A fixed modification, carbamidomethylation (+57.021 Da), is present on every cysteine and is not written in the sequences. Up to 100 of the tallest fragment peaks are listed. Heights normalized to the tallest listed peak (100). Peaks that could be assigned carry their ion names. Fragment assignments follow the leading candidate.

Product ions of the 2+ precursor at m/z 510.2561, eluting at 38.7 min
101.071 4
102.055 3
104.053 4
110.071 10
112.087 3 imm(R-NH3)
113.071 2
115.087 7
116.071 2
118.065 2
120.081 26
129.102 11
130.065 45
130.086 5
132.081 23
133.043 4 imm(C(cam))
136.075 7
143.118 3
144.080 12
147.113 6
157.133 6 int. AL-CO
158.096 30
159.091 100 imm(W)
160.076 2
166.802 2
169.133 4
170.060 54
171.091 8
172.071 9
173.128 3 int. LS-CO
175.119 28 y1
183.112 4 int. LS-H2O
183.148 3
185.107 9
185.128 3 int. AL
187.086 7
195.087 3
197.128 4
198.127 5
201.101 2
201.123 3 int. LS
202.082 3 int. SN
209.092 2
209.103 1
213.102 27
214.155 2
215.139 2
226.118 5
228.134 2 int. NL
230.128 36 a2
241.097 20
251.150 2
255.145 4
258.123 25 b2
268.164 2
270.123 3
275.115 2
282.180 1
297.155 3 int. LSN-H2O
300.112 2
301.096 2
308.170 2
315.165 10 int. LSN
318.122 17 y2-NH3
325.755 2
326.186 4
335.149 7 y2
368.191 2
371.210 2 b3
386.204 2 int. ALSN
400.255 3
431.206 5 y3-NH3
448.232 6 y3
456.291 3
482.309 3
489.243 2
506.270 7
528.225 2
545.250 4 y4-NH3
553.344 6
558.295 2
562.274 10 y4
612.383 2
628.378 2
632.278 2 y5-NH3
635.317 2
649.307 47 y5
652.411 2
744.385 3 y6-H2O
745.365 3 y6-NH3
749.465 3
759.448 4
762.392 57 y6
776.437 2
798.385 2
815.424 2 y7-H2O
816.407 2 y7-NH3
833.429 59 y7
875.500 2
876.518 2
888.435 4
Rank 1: WALSNLCR, probability 99%
PTMs: only the fixed ones; Theoretical neutral mass: 1018.5018 Da; Error: -4.1 ppm; Bonds covered: 7 of 7; Measured neutral mass: 1018.498 Da; Order not shown by the fragments: none

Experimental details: The biological source of the sample is Homo sapiens. Experimental condition: clinical group: histologically normal; time: adult; material: monocytes; extract: basic reversed-phase peptide fractionation; method: basic reversed-phase fractionation, LTQ Orbitrap Velos; fraction: 15. The data were collected using HCD fragmentation.